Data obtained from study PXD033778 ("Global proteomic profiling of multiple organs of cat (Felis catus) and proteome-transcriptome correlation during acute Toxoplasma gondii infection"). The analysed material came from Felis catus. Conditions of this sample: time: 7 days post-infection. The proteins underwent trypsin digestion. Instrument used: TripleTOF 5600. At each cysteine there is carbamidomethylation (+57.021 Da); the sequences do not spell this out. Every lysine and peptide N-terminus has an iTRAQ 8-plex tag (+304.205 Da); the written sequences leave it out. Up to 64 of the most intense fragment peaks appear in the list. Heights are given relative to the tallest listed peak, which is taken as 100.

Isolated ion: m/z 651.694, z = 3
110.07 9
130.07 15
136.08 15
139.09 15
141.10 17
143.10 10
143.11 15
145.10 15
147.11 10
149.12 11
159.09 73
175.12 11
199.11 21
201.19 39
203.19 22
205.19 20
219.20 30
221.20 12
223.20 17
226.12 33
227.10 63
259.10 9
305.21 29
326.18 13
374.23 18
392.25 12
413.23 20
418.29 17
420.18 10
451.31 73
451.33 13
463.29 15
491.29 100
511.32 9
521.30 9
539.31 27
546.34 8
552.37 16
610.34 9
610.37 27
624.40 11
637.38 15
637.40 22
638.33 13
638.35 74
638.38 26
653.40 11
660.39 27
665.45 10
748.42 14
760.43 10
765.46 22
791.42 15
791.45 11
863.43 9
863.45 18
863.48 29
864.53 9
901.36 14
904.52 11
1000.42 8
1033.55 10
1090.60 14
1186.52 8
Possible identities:
1) WFPQPEVQWK	confident, 99%
Intensity explained: 38%
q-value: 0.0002
Source protein: Butyrophilin subfamily 1 member A1 (BTN1A1, A0ABI7YGU3)
Protein positions: 169-178
Neutral mass: 1952.060 Da
Order not shown by the fragments: P3-Q4, P5-E6
Annotated peaks: 159.09 immonium W; 305.21 tag ion; 451.31 y1; 463.29 a1; 491.29 b1; 610.37 a2; 637.40 y2; 638.35 b2; 748.42 y3-NH3; 765.46 y3; 863.48 b4; 864.53 y4; 1090.60 y6